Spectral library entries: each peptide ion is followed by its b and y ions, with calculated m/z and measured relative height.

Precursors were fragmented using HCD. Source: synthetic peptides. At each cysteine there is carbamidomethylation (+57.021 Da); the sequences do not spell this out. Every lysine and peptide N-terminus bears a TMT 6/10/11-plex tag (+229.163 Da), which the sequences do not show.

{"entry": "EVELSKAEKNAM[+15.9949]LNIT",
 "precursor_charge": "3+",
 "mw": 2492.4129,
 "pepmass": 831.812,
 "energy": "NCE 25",
 "x": [359.2128, 572.8525, 587.3238, 608.3711, 672.8924, 851.5214, 908.5428, 944.0613, 954.0554, 1017.5790, 1068.1110, 1074.1211],
 "RelativeIntensity": [50, 50, 50, 50, 100, 25, 50, 50, 25, 50, 25, 25],
 "ion": ["b1", "b6^2+", "b3", "b7^2+", "b8^2+", "b9^2+", "b10^2+", "b11^2+", "y13^2+", "b12^2+", "y15^2+", "b13^2+"]}

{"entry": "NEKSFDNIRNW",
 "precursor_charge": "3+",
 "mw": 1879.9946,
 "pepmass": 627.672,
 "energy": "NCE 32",
 "x": [205.0972, 319.1401, 344.2131, 415.7604, 459.2765, 473.2557, 475.2412, 532.8107, 588.3253, 590.3242, 647.3456, 702.3682, 703.8876, 704.8804, 769.4017, 781.9382, 817.3951, 964.4636, 1051.4956],
 "RelativeIntensity": [5, 7, 5, 12, 7, 7, 5, 9, 4, 100, 59, 66, 29, 22, 31, 3, 8, 5, 9],
 "ion": ["y1", "y2", "b1", "b3^2+", "b4^2+", "b2", "y3", "b5^2+", "y4", "b6^2+", "b7^2+", "y5", "b8^2+", "y9^2+", "y10^2+", "b9^2+", "y6", "y7", "y8"]}

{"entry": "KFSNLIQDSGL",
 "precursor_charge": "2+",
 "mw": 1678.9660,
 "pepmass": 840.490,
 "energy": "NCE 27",
 "x": [189.1234, 276.1554, 391.1823, 519.2409, 524.8314, 581.3734, 587.4281, 632.3250, 645.4027, 702.9162, 734.4965, 746.4322, 774.9429, 821.5286, 935.5715, 1048.6555, 1161.7396, 1289.7982],
 "RelativeIntensity": [2, 2, 2, 11, 14, 28, 4, 2, 43, 100, 1, 45, 32, 1, 2, 5, 11, 2],
 "ion": ["y2", "y3", "y4", "y5", "b5^2+", "b6^2+", "b1", "y6", "b7^2+", "b8^2+", "b2", "b9^2+", "b10^2+", "b3", "b4", "b5", "b6", "b7"]}

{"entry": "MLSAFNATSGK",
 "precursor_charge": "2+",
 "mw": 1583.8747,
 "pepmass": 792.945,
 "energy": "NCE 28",
 "x": [361.2107, 376.2757, 433.2972, 474.2948, 520.3292, 561.3268, 612.8429, 621.3769, 632.3639, 692.4140, 779.4323, 806.4570, 893.4752, 953.5254, 964.5123, 1024.5625, 1065.5601, 1111.5945, 1152.5920, 1209.6135, 1224.6786],
 "RelativeIntensity": [100, 24, 36, 88, 42, 56, 6, 47, 61, 37, 56, 68, 28, 55, 27, 33, 15, 62, 11, 9, 42],
 "ion": ["b1", "y1", "y2", "b2", "y3", "b3", "y10^2+", "y4", "b4", "y5", "b5", "y6", "b6", "y7", "b7", "y8", "b8", "y9", "b9", "b10", "y10"]}

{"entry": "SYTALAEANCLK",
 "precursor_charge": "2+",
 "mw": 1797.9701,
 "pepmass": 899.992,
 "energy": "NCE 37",
 "x": [317.2022, 376.2757, 480.2656, 489.3598, 581.3132, 649.3904, 652.3503, 763.4333, 765.4344, 834.4705, 836.4716, 963.5131, 965.5141, 1034.5502, 1036.5513, 1147.6343, 1150.5941, 1218.6714, 1310.6249, 1319.7190, 1482.7823],
 "RelativeIntensity": [38, 95, 22, 17, 40, 20, 62, 17, 45, 26, 100, 20, 28, 25, 12, 14, 7, 10, 5, 9, 4],
 "ion": ["b1", "y1", "b2", "y2", "b3", "y3", "b4", "y4", "b5", "y5", "b6", "y6", "b7", "y7", "b8", "y8", "b9", "y9", "b10", "y10", "y11"]}